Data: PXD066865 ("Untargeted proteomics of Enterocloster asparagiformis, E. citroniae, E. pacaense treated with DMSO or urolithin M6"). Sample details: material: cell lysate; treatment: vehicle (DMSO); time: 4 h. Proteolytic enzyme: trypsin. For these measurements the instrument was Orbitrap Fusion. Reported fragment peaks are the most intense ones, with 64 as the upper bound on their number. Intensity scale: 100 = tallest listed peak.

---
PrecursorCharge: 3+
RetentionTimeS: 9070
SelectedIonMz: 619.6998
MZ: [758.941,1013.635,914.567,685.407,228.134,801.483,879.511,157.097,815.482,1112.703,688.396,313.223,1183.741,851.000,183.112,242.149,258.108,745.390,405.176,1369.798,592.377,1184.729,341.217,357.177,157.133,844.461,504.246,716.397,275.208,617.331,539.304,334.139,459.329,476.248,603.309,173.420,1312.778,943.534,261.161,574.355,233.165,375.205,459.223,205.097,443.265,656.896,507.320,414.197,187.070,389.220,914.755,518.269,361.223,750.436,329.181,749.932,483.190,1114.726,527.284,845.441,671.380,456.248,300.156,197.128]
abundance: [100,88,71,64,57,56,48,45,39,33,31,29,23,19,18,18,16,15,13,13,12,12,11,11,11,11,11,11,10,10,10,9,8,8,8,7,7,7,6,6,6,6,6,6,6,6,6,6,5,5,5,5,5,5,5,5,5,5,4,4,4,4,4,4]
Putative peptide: VGALFGEAVVILNDALKK (confident, 99%)
Formula: C86H145N21O24
Calculated mass: 1856.0771 Da
Error: +0.2 ppm
Matched intensity: 85%
Backbone bonds with an ion: 15 of 17
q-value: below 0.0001
Protein's organism: [Clostridium] asparagiforme
Observed mass: 1856.078 Da
Identified fragments: y2 (275.208), y4 (459.329), y5 (574.355), y6 (688.396), y7 (801.483), y8 (914.567), y9 (1013.635), y9++ (507.320), y10 (1112.703), y11 (1183.741), y11++ (592.377), y12 (1312.778), y12++ (656.896), y13 (1369.798), y13++ (685.407), y14++ (758.941), y15++ (815.482), y16++ (851.000), y17++ (879.511), b2 (157.097), b3 (228.134), b4 (341.217), b8 (745.390), b9 (844.461), b10 (943.534), y14-H2O++ (749.932), a4 (313.223), int GE (187.070), int FG (205.097), int LF-CO (233.165), int GAL (242.149), int GEA (258.108), int LF (261.161), int EAV (300.156), int FGE (334.139), int GEAV (357.177), int GALF (389.220), int FGEA (405.176), int LNDA (414.197), int ILND (456.248), y14-H2O++ isotope (750.436)